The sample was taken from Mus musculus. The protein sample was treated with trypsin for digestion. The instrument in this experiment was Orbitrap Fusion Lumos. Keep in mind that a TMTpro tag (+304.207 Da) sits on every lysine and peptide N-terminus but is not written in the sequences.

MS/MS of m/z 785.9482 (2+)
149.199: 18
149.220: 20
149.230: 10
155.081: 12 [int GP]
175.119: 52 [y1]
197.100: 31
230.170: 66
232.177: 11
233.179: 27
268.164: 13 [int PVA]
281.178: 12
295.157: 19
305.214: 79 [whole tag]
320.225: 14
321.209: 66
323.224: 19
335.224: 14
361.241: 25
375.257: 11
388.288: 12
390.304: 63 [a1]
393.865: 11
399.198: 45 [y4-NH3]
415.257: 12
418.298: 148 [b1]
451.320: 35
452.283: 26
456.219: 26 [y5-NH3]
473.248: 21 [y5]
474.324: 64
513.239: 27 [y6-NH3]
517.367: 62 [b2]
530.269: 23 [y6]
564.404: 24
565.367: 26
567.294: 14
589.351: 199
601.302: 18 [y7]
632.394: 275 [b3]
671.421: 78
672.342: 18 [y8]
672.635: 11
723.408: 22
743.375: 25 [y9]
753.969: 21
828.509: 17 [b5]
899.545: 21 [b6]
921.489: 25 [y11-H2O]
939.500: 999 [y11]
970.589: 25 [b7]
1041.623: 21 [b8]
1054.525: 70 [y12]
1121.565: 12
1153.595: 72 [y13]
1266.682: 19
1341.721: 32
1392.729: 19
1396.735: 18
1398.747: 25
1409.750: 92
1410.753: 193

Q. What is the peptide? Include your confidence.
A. {"LVDPVAAAGGPGSR": "almost certain, 99%"}

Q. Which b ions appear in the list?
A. b1, b2, b3, b5, b6, b7 and b8.

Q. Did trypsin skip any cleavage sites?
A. No.

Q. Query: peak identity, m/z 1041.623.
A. mz=1041.623; ion=b8; description=the first 8 residues (LVDPVAAA), charge 1+

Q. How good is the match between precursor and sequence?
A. The calculated m/z comes out at 785.9472, for an error of +1.2 ppm.